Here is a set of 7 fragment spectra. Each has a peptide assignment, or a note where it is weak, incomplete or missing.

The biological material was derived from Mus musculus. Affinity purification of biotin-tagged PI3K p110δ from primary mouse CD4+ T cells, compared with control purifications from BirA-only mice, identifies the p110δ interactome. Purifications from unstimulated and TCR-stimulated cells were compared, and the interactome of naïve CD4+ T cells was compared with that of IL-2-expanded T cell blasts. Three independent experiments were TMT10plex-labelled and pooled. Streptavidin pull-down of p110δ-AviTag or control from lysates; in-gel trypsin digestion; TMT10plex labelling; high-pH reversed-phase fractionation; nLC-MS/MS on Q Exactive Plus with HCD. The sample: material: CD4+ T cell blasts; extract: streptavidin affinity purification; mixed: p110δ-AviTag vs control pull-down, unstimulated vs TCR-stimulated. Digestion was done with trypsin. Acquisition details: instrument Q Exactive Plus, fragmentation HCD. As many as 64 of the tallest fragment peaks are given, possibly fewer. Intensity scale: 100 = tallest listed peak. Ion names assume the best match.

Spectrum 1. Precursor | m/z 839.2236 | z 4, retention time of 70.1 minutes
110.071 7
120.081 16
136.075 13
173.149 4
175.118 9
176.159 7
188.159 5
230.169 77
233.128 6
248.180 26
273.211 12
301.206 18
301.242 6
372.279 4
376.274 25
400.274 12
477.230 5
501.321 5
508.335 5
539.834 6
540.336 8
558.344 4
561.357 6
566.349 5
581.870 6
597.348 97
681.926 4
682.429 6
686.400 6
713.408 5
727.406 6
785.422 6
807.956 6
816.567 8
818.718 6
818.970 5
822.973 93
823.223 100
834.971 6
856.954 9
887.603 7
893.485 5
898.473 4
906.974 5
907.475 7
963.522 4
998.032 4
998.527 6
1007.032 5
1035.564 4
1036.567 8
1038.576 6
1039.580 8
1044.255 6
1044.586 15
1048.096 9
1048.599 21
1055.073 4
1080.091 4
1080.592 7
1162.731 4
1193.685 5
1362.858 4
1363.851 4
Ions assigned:
  376.274 y1
  540.336 y5 2+
  1080.091 y15 2+
  301.206 b1
  400.274 b2
  501.321 b3
  558.344 b4
  539.834 b6 2+
  1193.685 b7
  597.348 b7 2+
  727.406 b9 2+
  906.974 b13 2+
  963.522 b14 2+
  1007.032 b15 2+
  816.567 y3-CH4SO
  887.603 y4-CH4SO
  508.335 y5-CH4SO 2+
  1162.731 y6-CH4SO
  1048.096 y15-CH4SO 2+
  898.473 b13-NH3 2+
  998.032 b15-H2O 2+
  998.527 b15-NH3 2+
  1055.073 b16-NH3 2+
  273.211 a1
  372.279 a2
  120.081 immonium F
  136.075 immonium Y
  230.169 tag ion
  907.475 b13 2+ M+1
  1048.599 y15-CH4SO 2+ M+1
  1080.592 y15 2+ M+1
Suggested sequence: (tmt)-AVTGYK(tmt)DPYSGNTISLFQAM(ox)K(tmt)K(tmt) with an M+2 precursor
Confidence: confident
Modifications: a TMT 6/10/11-plex tag on the N-terminus, a TMT 6/10/11-plex tag on K6, oxidation on M20, a TMT 6/10/11-plex tag on K21 and a TMT 6/10/11-plex tag on K22; Elemental formula: C141[13C]16H251N31[15N]4O42S; Theoretical neutral mass: 3350.8720 Da; Intensity explained: 51%; Backbone bonds with an ion: 12 of 21

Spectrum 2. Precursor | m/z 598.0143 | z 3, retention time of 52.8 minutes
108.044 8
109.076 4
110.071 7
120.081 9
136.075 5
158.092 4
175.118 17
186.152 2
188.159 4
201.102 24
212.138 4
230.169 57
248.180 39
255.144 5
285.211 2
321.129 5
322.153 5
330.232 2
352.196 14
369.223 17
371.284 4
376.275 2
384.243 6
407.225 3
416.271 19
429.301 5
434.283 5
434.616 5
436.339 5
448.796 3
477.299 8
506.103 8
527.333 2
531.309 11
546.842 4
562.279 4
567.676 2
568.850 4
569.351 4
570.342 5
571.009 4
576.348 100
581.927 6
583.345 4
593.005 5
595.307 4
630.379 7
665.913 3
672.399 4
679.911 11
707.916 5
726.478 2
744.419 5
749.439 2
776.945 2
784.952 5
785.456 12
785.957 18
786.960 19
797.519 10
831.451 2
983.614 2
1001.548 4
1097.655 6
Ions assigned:
  175.118 y1
  369.223 y3
  726.478 y4
  797.519 y5
  448.796 y6 2+
  983.614 y7
  1097.655 y8
  672.399 y10 2+
  707.916 y11 2+
  595.307 b3
  158.092 y1-NH3
  255.144 y2-NH3
  352.196 y3-NH3
  384.243 b2-CH4SO
  531.309 b3-CH4SO
  630.379 b4-CH4SO
  744.419 b5-CH4SO
  831.451 b6-CH4SO
  576.348 parent-CH4SO 3+
  120.081 immonium F
  230.169 tag ion
Suggested sequence: (tmt)-M(ox)AFVNSVAK(tmt)PPR with an M+1 precursor
Confidence: confident
Modifications: a TMT 6/10/11-plex tag on the N-terminus, oxidation on M1 and a TMT 6/10/11-plex tag on K9; Elemental formula: C75[13C]8H137N19[15N]2O20S; Theoretical neutral mass: 1790.0279 Da; Intensity explained: 50%; Backbone bonds with an ion: 10 of 11

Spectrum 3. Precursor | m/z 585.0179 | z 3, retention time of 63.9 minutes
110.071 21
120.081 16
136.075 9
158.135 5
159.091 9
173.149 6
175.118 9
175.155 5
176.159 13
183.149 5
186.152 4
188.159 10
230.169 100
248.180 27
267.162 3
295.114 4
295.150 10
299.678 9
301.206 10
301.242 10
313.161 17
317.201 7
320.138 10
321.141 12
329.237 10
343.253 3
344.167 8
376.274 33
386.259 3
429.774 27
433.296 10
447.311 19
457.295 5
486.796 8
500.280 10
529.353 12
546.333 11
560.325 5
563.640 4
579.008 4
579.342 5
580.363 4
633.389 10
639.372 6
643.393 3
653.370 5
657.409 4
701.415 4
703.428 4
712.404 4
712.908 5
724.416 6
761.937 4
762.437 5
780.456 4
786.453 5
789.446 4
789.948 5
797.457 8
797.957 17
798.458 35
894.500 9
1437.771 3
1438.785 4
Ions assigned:
  376.274 y1
  447.311 y2
  633.389 y3
  317.201 y3 2+
  780.456 y4
  894.500 y5
  712.404 y8 2+
  329.237 b1
  386.259 b2
  429.774 b4 2+
  486.796 b5 2+
  560.325 b6 2+
  653.370 b7 2+
  301.242 a1
  579.008 parent-NH3 3+
  120.081 immonium F
  159.091 immonium W
  230.169 tag ion
  579.342 parent-NH3 3+ M+1
  712.908 y8 2+ M+1
Suggested sequence: (tmt)-VGK(tmt)DNFWAK(tmt) with an M+1 precursor
Confidence: confident
Modifications: a TMT 6/10/11-plex tag on the N-terminus, a TMT 6/10/11-plex tag on K3 and a TMT 6/10/11-plex tag on K9; Elemental formula: C74[13C]12H133N16[15N]3O19; Theoretical neutral mass: 1751.0339 Da; Intensity explained: 44%; Backbone bonds with an ion: 7 of 8

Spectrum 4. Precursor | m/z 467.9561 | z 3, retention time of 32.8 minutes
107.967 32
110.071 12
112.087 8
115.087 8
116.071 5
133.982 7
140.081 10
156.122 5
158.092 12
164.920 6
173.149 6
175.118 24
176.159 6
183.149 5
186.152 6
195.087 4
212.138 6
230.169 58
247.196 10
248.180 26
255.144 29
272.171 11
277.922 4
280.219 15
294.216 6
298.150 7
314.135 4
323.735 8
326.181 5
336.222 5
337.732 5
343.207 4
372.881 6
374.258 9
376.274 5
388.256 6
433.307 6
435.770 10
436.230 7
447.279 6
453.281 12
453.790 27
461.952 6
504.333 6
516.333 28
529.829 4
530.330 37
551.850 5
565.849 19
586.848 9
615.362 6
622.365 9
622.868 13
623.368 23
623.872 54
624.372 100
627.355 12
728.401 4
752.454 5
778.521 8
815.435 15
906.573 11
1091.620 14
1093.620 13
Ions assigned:
  175.118 y1
  272.171 y2
  343.207 y3
  627.355 y6
  728.401 y7
  815.435 y8
  294.216 b1 2+
  337.732 b2 2+
  388.256 b3 2+
  530.330 b6 2+
  565.849 b7 2+
  158.092 y1-NH3
  255.144 y2-NH3
  326.181 y3-NH3
  461.952 parent-H2O 3+
  112.087 immonium R-NH3
  230.169 tag ion
Suggested sequence: (tmt)-K(tmt)STGGK(ac)APR
Confidence: probable
Modifications: a TMT 6/10/11-plex tag on the N-terminus, a TMT 6/10/11-plex tag on K1 and acetylation on K6; Elemental formula: C55[13C]8H110N16[15N]2O17; Theoretical neutral mass: 1400.8505 Da; Intensity explained: 31%; Backbone bonds with an ion: 6 of 8

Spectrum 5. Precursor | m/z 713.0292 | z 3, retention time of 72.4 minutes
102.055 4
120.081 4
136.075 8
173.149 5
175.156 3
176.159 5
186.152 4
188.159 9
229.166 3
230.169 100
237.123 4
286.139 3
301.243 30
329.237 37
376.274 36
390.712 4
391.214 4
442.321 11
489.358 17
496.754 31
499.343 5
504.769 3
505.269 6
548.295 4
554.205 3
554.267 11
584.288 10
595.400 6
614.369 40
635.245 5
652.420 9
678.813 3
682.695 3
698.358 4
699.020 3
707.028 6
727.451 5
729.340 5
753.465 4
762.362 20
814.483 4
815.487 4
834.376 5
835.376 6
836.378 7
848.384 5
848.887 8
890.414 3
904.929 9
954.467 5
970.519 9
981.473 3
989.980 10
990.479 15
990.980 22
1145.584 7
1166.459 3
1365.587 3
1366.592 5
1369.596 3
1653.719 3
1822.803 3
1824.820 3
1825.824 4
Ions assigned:
  376.274 y1
  489.358 y2
  652.420 y3
  753.465 y4
  970.519 y6
  554.267 y7 2+
  762.362 y11 2+
  848.384 y13 2+
  904.929 y14 2+
  329.237 b1
  442.321 b2
  499.343 b3
  614.369 b4
  727.451 b5
  814.483 b6
  301.243 a1
  707.028 parent-H2O 3+
  286.139 internal LGD
  102.055 immonium E
  136.075 immonium Y
  230.169 tag ion
  848.887 y13 2+ M+1
Suggested sequence: (tmt)-VLGDLSSEDGC(cam)TYLK(tmt) + a sodium ion in place of a proton (+21.982 Da) (site open)
Confidence: probable

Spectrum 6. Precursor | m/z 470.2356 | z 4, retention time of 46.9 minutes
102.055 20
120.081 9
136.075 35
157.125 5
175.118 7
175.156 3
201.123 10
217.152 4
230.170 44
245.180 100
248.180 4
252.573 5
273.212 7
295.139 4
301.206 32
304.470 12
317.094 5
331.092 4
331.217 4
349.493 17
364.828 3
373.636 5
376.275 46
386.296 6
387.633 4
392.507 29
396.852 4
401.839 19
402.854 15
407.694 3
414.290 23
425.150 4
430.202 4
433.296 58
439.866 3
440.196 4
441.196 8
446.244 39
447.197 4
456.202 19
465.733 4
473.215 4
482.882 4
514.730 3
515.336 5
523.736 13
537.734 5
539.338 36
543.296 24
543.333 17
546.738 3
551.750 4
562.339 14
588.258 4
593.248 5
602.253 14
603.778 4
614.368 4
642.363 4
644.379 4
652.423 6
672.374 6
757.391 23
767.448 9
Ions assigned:
  376.275 y1
  433.296 y2
  217.152 y2 2+
  562.339 y3
  603.778 y8 2+
  301.206 b1
  414.290 b2
  543.333 b3
  672.374 b4
  551.750 y7-NH3 2+
  273.212 a1
  386.296 a2
  515.336 a3
  644.379 a4
  465.733 parent-H2O 4+
  102.055 immonium E
  136.075 immonium Y
  230.170 tag ion
Suggested sequence: (tmt)-ALEESNYELEGK(tmt) and a potassium ion in place of a proton (+37.956 Da), position not fixed by the fragments
Confidence: probable

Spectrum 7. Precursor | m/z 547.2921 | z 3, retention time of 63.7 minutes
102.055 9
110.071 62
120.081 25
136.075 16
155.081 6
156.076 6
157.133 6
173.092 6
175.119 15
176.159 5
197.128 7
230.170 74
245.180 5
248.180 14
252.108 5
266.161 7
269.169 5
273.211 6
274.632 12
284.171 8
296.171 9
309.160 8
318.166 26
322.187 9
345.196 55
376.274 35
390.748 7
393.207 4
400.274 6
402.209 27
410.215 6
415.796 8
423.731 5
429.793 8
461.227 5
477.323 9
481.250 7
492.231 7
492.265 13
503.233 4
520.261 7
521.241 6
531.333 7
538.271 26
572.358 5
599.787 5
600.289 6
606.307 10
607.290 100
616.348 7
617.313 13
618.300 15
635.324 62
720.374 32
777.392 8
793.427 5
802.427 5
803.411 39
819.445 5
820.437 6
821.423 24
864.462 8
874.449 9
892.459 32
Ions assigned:
  175.119 y1
  531.333 y4
  345.196 b1
  492.265 b2
  793.427 b5
  864.462 b6
  102.055 immonium E
  120.081 immonium F
  230.170 tag ion
Suggested sequence: (tmt)-DFVTTAEDRSLR with an M+1 precursor
Confidence: likely